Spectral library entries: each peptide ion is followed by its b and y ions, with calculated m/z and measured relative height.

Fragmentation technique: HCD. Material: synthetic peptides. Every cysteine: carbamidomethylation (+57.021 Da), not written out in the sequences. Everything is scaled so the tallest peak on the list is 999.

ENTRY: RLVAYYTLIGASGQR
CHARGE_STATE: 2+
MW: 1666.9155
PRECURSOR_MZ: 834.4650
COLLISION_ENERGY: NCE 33
1) 175.119 / 999 (y1)
2) 360.199 / 133 (y3)
3) 369.261 / 79 (b3)
4) 434.240 / 90 (b7²⁺)
5) 440.298 / 83 (b4)
6) 575.290 / 204 (y6)
7) 603.361 / 87 (b5)
8) 688.374 / 191 (y7)
9) 766.425 / 100 (b6)
10) 867.472 / 207 (b7)
11) 902.505 / 176 (y9)
12) 980.556 / 282 (b8)
13) 1093.641 / 223 (b9)
14) 1150.662 / 154 (b10)
15) 1221.699 / 122 (b11)
16) 1228.632 / 229 (y11)
17) 1299.669 / 320 (y12)
18) 1308.731 / 93 (b12)
19) 1398.738 / 216 (y13)
20) 1493.811 / 147 (b14)
21) 1511.822 / 258 (y14)
END

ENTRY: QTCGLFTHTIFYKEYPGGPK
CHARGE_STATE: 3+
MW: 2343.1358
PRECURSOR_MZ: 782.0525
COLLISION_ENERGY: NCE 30
1) 147.113 / 128 (y1)
2) 230.114 / 329 (b2)
3) 244.166 / 213 (y2)
4) 301.187 / 159 (y3)
5) 358.208 / 80 (y4)
6) 390.144 / 60 (b3)
7) 438.235 / 141 (y8²⁺)
8) 455.261 / 999 (y5)
9) 519.766 / 121 (y9²⁺)
10) 593.301 / 228 (y10²⁺)
11) 618.325 / 470 (y6)
12) 649.843 / 103 (y11²⁺)
13) 700.366 / 217 (y12²⁺)
14) 747.367 / 734 (y7)
15) 768.896 / 425 (y13²⁺)
16) 819.420 / 511 (y14²⁺)
17) 875.462 / 496 (y8)
18) 892.954 / 894 (y15²⁺)
19) 949.496 / 125 (y16²⁺)
20) 978.007 / 529 (y17²⁺)
21) 1038.526 / 539 (y9)
22) 1058.022 / 631 (y18²⁺)
23) 1099.522 / 85 (b19²⁺)
24) 1108.546 / 157 (y19²⁺)
25) 1185.594 / 542 (y10)
26) 1298.678 / 196 (y11)
27) 1399.726 / 204 (y12)
END

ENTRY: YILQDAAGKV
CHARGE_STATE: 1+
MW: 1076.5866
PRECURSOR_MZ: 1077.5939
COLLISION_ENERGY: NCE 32
1) 246.181 / 214 (y2)
2) 277.155 / 999 (b2)
3) 303.203 / 296 (y3)
4) 374.240 / 392 (y4)
5) 390.239 / 354 (b3)
6) 445.277 / 701 (y5)
7) 518.297 / 199 (b4)
8) 560.304 / 602 (y6)
9) 633.324 / 397 (b5)
10) 688.362 / 406 (y7)
11) 704.361 / 311 (b6)
12) 775.398 / 211 (b7)
13) 801.446 / 651 (y8)
14) 832.420 / 101 (b8)
15) 914.531 / 75 (y9)
16) 960.515 / 146 (b9)
END

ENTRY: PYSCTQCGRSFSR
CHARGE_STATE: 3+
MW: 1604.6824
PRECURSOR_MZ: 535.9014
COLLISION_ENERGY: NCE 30
1) 175.119 / 18 (y1)
2) 261.123 / 59 (b2)
3) 348.155 / 15 (b3)
4) 435.206 / 6 (y7²⁺)
5) 496.251 / 7 (y4)
6) 499.235 / 18 (y8²⁺)
7) 549.759 / 48 (y9²⁺)
8) 629.774 / 112 (y10²⁺)
9) 673.290 / 999 (y11²⁺)
10) 754.822 / 699 (y12²⁺)
END

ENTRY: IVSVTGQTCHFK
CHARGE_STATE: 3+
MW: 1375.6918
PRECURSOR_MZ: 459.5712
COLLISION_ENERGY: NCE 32
1) 147.113 / 676 (y1)
2) 213.160 / 466 (b2)
3) 216.124 / 67 (y3²⁺)
4) 294.181 / 217 (y2)
5) 410.692 / 53 (y6²⁺)
6) 431.240 / 229 (y3)
7) 439.203 / 194 (y7²⁺)
8) 489.727 / 999 (y8²⁺)
9) 539.261 / 160 (y9²⁺)
10) 582.777 / 343 (y10²⁺)
11) 591.271 / 263 (y4)
12) 632.311 / 182 (y11²⁺)
13) 692.318 / 391 (y5)
14) 820.377 / 192 (y6)
15) 877.398 / 532 (y7)
16) 978.446 / 856 (y8)
17) 1077.515 / 75 (y9)
END

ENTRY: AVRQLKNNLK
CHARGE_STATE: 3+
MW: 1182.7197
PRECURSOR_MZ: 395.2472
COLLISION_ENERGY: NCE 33
1) 147.113 / 999 (y1)
2) 171.113 / 129 (b2)
3) 228.140 / 96 (b4²⁺)
4) 260.197 / 255 (y2)
5) 327.214 / 552 (b3)
6) 348.729 / 92 (b6²⁺)
7) 374.240 / 228 (y3)
8) 405.751 / 193 (b7²⁺)
9) 455.272 / 854 (b4)
10) 462.772 / 364 (b8²⁺)
11) 488.283 / 292 (y4)
12) 507.314 / 116 (y8²⁺)
13) 556.849 / 83 (y9²⁺)
14) 568.357 / 812 (b5)
15) 616.378 / 79 (y5)
16) 696.452 / 554 (b6)
17) 810.494 / 62 (b7)
18) 924.537 / 53 (b8)
END

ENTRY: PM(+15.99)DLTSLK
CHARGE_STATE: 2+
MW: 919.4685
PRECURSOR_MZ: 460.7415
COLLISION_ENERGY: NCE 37
1) 147.113 / 999 (y1)
2) 245.095 / 264 (b2)
3) 260.197 / 316 (y2)
4) 347.229 / 306 (y3)
5) 360.122 / 476 (b3)
6) 448.277 / 200 (y4)
7) 473.206 / 179 (b4)
8) 561.361 / 163 (y5)
9) 574.254 / 22 (b5)
10) 661.286 / 31 (b6)
11) 676.388 / 287 (y6)
12) 823.423 / 111 (y7)
END

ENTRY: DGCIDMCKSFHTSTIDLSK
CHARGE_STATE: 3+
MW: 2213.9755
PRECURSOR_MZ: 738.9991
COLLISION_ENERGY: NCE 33
1) 147.113 / 279 (y1)
2) 173.056 / 100 (b2)
3) 234.145 / 464 (y2)
4) 333.086 / 999 (b3)
5) 347.229 / 375 (y3)
6) 446.170 / 65 (b4)
7) 462.256 / 204 (y4)
8) 501.267 / 115 (y9²⁺)
9) 561.197 / 77 (b5)
10) 575.340 / 71 (y5)
11) 618.317 / 37 (y11²⁺)
12) 676.265 / 60 (b11²⁺)
13) 682.364 / 88 (y12²⁺)
14) 692.238 / 32 (b6)
15) 726.789 / 47 (b12²⁺)
16) 762.380 / 176 (y13²⁺)
17) 763.420 / 280 (y7)
18) 770.305 / 18 (b13²⁺)
19) 827.900 / 217 (y14²⁺)
20) 852.268 / 15 (b7)
21) 864.467 / 360 (y8)
22) 885.413 / 569 (y15²⁺)
23) 934.884 / 208 (b16²⁺)
24) 941.956 / 225 (y16²⁺)
25) 991.426 / 14 (b17²⁺)
26) 1001.526 / 182 (y9)
27) 1021.971 / 19 (y17²⁺)
28) 1067.396 / 45 (b9)
29) 1148.595 / 75 (y10)
30) 1214.464 / 54 (b10)
31) 1235.627 / 150 (y11)
32) 1363.722 / 44 (y12)
END

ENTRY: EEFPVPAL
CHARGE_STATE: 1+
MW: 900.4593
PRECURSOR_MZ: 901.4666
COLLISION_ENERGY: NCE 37
1) 132.102 / 19 (y1)
2) 203.139 / 171 (y2)
3) 259.092 / 641 (b2)
4) 300.192 / 999 (y3)
5) 399.260 / 26 (y4)
6) 406.161 / 106 (b3)
7) 496.313 / 4 (y5)
8) 503.214 / 83 (b4)
9) 602.282 / 8 (b5)
END

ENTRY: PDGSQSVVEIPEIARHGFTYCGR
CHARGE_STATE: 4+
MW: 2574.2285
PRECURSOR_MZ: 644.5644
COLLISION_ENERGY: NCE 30
1) 175.119 / 31 (y1)
2) 213.087 / 14 (b2)
3) 232.140 / 6 (y2)
4) 270.108 / 11 (b3)
5) 357.140 / 14 (b4)
6) 485.199 / 42 (b5)
7) 521.921 / 369 (y13³⁺)
8) 559.616 / 17 (y14³⁺)
9) 572.231 / 56 (b6)
10) 612.788 / 40 (y10²⁺)
11) 656.282 / 13 (y5)
12) 669.330 / 104 (y11²⁺)
13) 671.299 / 110 (b7)
14) 733.852 / 83 (y12²⁺)
15) 770.368 / 86 (b8)
16) 782.378 / 999 (y13²⁺)
17) 788.390 / 13 (y21³⁺)
18) 838.920 / 75 (y14²⁺)
19) 899.411 / 149 (b9)
20) 903.441 / 96 (y15²⁺)
21) 952.975 / 70 (y16²⁺)
22) 1012.495 / 17 (b10)
END

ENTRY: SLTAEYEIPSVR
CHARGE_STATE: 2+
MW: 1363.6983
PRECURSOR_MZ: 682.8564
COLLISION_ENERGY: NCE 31
1) 175.119 / 114 (y1)
2) 201.123 / 404 (b2)
3) 274.187 / 19 (y2)
4) 302.171 / 215 (b3)
5) 361.219 / 37 (y3)
6) 373.208 / 49 (b4)
7) 432.235 / 8 (y7²⁺)
8) 458.272 / 999 (y4)
9) 502.251 / 61 (b5)
10) 571.356 / 465 (y5)
11) 665.314 / 24 (b6)
12) 700.399 / 552 (y6)
13) 794.357 / 30 (b7)
14) 863.462 / 948 (y7)
15) 907.441 / 8 (b8)
16) 992.505 / 686 (y8)
17) 1063.542 / 484 (y9)
18) 1164.589 / 392 (y10)
END

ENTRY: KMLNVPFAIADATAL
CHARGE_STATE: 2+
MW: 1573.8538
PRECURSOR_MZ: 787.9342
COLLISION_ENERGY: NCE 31
1) 132.102 / 163 (y1)
2) 203.139 / 350 (y2)
3) 260.143 / 34 (b2)
4) 304.187 / 133 (y3)
5) 373.227 / 90 (b3)
6) 375.224 / 28 (y4)
7) 415.733 / 28 (b7²⁺)
8) 451.252 / 295 (b8²⁺)
9) 487.270 / 66 (b4)
10) 490.251 / 20 (y5)
11) 507.794 / 378 (b9²⁺)
12) 543.312 / 209 (b10²⁺)
13) 561.288 / 63 (y6)
14) 586.338 / 999 (b5)
15) 600.826 / 237 (b11²⁺)
16) 636.344 / 65 (b12²⁺)
17) 683.391 / 48 (b6)
18) 686.868 / 134 (b13²⁺)
19) 830.459 / 200 (b7)
20) 901.496 / 855 (b8)
21) 989.530 / 90 (y10)
22) 1014.581 / 587 (b9)
23) 1085.618 / 252 (b10)
24) 1200.645 / 204 (b11)
25) 1271.682 / 147 (b12)
26) 1372.729 / 81 (b13)
END

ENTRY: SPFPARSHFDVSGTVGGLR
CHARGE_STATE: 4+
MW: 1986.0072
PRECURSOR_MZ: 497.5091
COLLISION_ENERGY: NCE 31
1) 173.116 / 12 (y3²⁺)
2) 175.119 / 84 (y1)
3) 185.092 / 103 (b2)
4) 201.627 / 25 (y4²⁺)
5) 251.161 / 41 (y5²⁺)
6) 288.203 / 36 (y2)
7) 301.685 / 8 (y6²⁺)
8) 332.160 / 67 (b3)
9) 345.224 / 114 (y3)
10) 381.517 / 11 (b10³⁺)
11) 402.246 / 999 (y4)
12) 414.540 / 14 (b11³⁺)
13) 440.725 / 32 (b8²⁺)
14) 496.241 / 9 (b14³⁺)
15) 500.250 / 20 (b5)
16) 501.314 / 172 (y5)
17) 514.259 / 58 (b9²⁺)
18) 520.274 / 10 (y15³⁺)
19) 529.263 / 28 (b15³⁺)
20) 571.773 / 290 (b10²⁺)
21) 621.307 / 152 (b11²⁺)
22) 659.383 / 36 (y7)
23) 664.823 / 62 (b12²⁺)
24) 666.339 / 10 (y13²⁺)
25) 693.333 / 103 (b13²⁺)
26) 743.383 / 8 (b7)
27) 743.857 / 68 (b14²⁺)
28) 746.416 / 24 (y8)
29) 880.442 / 33 (b8)
30) 1027.511 / 17 (b9)
31) 1142.538 / 8 (b10)
END